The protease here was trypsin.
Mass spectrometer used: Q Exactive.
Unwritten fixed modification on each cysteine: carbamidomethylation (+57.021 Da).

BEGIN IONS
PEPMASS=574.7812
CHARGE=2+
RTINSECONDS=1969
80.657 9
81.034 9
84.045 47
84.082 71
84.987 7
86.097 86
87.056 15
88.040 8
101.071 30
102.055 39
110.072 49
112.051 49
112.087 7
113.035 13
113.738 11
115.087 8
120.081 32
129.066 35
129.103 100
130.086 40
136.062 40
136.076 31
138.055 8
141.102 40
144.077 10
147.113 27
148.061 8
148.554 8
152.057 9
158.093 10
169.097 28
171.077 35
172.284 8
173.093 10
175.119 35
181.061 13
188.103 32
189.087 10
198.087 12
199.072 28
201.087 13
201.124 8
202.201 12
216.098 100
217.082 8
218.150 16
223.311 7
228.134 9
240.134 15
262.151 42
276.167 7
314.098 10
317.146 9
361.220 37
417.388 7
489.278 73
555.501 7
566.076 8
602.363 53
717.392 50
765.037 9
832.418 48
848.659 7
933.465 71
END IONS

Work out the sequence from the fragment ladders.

The precursor is at m/z 574.7812, its charge is 2+, and its neutral mass is 1147.548 Da.

y ladder, read from the C-terminal end, beginning with water plus a proton (19.018):
y1 175.119: +156.101 = R
y2 262.151: +87.032 = S
y3 361.220: +99.069 = V
y4 489.278: +128.058 = Q
y5 602.363: +113.085 = L/I
y6 717.392: +115.029 = D
y7 832.418: +115.026 = D
y8 933.465: +101.047 = T
Step from the last y ion to MH+: 215.09 = tentatively N + T, or Q + S, order unknown

b ions read from the N-terminal end; the starting point is a proton (1.007):
b2 216.098: +215.091 = tentatively N + T, or Q + S, order unknown
b3 317.146: +101.048 = T

These singly charged ions give only part of the sequence: <gap 215.091>TDDLQVSR. Read L as L or I.

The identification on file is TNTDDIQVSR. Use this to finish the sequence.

215.091 = TN (calculated 215.091)
Whole peptide: calculated 1147.547 Da, measured 1147.548.

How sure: 0.99
Ion assignments: 175.12 y1, 262.15 y2, 361.22 y3, 489.28 y4, 602.36 y5, 717.39 y6, 832.42 y7, 933.47 y8, 216.10 b2, 317.15 b3, 158.09 y1-NH3, 198.09 b2-H2O, 199.07 b2-NH3, 188.10 a2, 189.09 internal TD-CO, 217.08 internal TD, 228.13 internal QV, 84.05 immonium Q-NH3, 86.10 immonium L/I, 87.06 immonium N, 88.04 immonium D, 101.07 immonium Q, 112.09 immonium R-NH3